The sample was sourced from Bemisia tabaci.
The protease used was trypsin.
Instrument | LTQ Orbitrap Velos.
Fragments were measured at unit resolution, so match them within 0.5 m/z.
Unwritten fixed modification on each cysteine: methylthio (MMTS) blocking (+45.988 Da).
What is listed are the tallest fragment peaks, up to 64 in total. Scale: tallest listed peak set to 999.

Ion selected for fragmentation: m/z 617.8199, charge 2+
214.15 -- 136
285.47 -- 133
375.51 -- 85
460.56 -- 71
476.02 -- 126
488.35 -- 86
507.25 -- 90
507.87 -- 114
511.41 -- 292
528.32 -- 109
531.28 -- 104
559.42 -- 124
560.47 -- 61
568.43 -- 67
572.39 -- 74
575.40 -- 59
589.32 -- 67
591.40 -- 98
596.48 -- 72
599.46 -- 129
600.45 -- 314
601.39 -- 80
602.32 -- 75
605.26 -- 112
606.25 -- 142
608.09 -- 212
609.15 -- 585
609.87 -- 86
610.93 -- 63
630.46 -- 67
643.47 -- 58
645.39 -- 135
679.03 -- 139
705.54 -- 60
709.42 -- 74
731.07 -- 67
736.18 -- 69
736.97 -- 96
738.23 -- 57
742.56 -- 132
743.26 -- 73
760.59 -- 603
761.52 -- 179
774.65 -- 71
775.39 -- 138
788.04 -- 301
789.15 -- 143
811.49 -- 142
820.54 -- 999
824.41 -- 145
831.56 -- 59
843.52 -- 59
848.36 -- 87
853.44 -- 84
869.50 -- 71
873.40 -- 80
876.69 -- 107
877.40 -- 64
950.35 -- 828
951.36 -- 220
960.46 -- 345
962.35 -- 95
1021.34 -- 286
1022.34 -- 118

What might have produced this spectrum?
VNAPDYESVIK, 99%

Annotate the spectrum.
575.40 is y5 | 738.23 is y6 | 853.44 is y7 | 950.35 is y8 | 1021.34 is y9 | 511.41 is y9^2+ | 568.43 is y10^2+ | 214.15 is b2 | 609.15 is precursor-H2O^2+ | 951.36 is y8 iso1 | 1022.34 is y9 iso1

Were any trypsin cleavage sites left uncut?
Missed sites: 0.

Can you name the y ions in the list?
y5, y6, y7, y8, y9 and y10.